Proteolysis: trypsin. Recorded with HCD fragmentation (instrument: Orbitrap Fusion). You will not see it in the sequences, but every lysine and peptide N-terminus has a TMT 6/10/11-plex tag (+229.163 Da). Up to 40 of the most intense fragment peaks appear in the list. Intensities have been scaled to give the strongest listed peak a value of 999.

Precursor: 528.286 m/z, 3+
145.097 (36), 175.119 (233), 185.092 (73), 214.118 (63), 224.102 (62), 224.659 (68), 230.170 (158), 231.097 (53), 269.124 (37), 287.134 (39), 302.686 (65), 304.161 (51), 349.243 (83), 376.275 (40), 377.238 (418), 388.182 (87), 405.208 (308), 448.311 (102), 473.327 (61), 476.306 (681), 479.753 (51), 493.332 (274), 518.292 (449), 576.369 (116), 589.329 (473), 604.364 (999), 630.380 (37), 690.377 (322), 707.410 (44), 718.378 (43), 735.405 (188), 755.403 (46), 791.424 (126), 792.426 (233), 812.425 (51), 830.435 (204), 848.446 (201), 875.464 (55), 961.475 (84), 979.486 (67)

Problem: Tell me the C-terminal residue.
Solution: R, arginine.

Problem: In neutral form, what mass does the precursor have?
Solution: 1581.836 Da, found by subtracting 1.00728 from the m/z and multiplying the difference by 3.

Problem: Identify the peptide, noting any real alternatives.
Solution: FVQMGTTAITER
Match probability: 0.99

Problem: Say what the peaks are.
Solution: y1 (175.119); cleaved tag (230.170); internal TE (231.097); y2-NH3 (287.134); y2 (304.161); a1 (349.243); b1 (377.238); y3-NH3 (388.182); y3 (405.208); a2 (448.311); b2 (476.306); y4 (518.292); a3 (576.369); y5 (589.329); b3 (604.364); y6 (690.377); a4 (707.410); b4-NH3 (718.378); b4 (735.405); y7 (791.424); b5 (792.426); y8-H2O (830.435); y8 (848.446); b6-H2O (875.464); y9-H2O (961.475); y9 (979.486)

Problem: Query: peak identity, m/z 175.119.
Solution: m/z 175.119 is identified as y1, representing the last residue (R), charge 1+.